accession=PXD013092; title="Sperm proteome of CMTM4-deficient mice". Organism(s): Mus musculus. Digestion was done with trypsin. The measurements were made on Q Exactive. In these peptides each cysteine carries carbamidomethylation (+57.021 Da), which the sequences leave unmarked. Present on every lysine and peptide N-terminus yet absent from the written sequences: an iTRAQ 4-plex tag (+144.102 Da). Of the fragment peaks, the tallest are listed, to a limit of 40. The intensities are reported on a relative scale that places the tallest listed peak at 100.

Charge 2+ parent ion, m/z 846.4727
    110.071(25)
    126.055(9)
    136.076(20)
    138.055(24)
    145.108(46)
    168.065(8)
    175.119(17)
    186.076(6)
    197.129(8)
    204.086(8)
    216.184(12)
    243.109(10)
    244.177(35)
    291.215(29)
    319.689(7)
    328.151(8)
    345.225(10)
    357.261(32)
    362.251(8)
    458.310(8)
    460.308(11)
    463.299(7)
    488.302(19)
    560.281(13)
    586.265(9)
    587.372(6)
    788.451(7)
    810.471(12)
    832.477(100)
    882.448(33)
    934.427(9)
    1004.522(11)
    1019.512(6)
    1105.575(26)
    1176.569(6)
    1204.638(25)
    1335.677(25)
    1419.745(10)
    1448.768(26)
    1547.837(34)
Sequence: VIMVTGDHPITAK with a sodium ion in place of a proton (+21.982 Da) (unlocalised) (confidence 90%)
Precursor neutral mass: 1690.931 Da
Peak labels:
    110.071(25) H immonium
    126.055(9) ?
    136.076(20) ?
    138.055(24) ?
    145.108(46) cleaved tag
    168.065(8) ?
    175.119(17) ?
    186.076(6) ?
    197.129(8) ?
    204.086(8) ?
    216.184(12) a1
    243.109(10) ?
    244.177(35) b1
    291.215(29) y1
    319.689(7) ?
    328.151(8) ?
    345.225(10) y2-NH3
    357.261(32) b2
    362.251(8) y2
    458.310(8) ?
    460.308(11) a3
    463.299(7) y3
    488.302(19) b3
    560.281(13) ?
    586.265(9) ?
    587.372(6) b4
    788.451(7) ?
    810.471(12) ?
    832.477(100) ?
    882.448(33) b7
    934.427(9) ?
    1004.522(11) y8
    1019.512(6) b8
    1105.575(26) y9
    1176.569(6) ?
    1204.638(25) y10
    1335.677(25) y11
    1419.745(10) ?
    1448.768(26) y12
    1547.837(34) ?